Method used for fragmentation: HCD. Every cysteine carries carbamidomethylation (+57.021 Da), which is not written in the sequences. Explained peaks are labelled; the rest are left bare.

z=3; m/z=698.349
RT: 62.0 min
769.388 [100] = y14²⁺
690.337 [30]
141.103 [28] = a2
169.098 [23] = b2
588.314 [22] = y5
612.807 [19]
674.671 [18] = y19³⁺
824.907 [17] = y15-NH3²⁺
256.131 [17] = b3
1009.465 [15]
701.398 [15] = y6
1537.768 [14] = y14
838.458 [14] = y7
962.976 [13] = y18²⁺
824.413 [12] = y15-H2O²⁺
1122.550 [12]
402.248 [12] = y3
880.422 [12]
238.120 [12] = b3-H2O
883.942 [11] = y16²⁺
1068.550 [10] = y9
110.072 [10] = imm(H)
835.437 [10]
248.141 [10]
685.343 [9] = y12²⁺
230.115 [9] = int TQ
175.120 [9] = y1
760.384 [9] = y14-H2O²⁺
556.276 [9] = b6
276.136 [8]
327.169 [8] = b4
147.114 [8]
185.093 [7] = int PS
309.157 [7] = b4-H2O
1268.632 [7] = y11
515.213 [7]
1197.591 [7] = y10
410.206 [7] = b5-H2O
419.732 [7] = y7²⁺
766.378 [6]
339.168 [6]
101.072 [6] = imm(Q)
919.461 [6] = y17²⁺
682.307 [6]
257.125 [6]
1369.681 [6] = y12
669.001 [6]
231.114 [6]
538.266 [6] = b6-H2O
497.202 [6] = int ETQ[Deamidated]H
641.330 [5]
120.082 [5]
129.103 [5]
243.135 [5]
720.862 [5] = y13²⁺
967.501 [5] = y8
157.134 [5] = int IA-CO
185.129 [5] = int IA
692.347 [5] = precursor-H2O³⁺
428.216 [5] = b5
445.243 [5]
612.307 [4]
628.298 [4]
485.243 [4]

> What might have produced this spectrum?
1. APSATQPATAETQ[Deamidated]HIADQVR - firm